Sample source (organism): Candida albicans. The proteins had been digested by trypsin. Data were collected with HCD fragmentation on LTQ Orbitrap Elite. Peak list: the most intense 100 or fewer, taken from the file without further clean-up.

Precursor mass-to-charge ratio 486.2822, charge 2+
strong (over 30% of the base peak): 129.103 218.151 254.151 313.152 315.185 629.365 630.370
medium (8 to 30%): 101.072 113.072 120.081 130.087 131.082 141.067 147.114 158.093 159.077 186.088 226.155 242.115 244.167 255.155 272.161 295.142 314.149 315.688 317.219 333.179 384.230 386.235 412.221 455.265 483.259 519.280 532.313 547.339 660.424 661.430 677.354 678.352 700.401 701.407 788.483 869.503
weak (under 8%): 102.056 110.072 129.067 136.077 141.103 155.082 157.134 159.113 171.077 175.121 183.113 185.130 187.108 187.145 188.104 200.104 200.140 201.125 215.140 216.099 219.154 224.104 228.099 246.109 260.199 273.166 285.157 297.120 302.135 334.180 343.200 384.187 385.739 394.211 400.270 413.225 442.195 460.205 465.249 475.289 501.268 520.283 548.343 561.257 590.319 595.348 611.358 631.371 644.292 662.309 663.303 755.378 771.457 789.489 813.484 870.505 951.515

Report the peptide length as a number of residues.
Length: 11 residues.

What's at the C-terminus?
K, lysine.

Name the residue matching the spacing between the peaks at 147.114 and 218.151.
The distance between the peaks is 71.037, which fits the residue mass of alanine (A), 71.037.

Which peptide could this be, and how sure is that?
  GTLAPGSAVAK, probability 0.99

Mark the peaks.
129.103: y1-H2O; 130.087: y1-NH3; 131.082: a2; 141.067: b2-H2O; 147.114: y1; 155.082: internal PG; 157.134: internal LA-CO; 159.077: b2; 185.130: internal LA; 187.145: internal TL-CO; 200.140: y2-H2O; 201.125: y2-NH3; 215.140: internal TL; 216.099: internal GSA; 218.151: y2; 219.154: y2 13C; 224.104: internal PGS-H2O; 242.115: internal PGS; 244.167: a3; 254.151: b3-H2O; 255.155: b3-H2O 13C; 272.161: b3; 273.166: b3 13C; 313.152: internal APGS; 315.185: y7++; 315.688: y7++ 13C; 317.219: y3; 343.200: b4; 412.221: internal PGSAV; 413.225: internal PGSAV 13C; 475.289: y5; 483.259: internal PGSAVA; 532.313: y6; 611.358: y7-H2O; 629.365: y7; 630.370: y7 13C; 631.371: y7 13C2; 700.401: y8; 701.407: y8 13C; 813.484: y9

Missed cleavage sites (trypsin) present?
Count: 0.

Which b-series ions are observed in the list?
b2, b3 and b4.

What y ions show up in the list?
y1, y2, y3, y5, y6, y7, y8 and y9.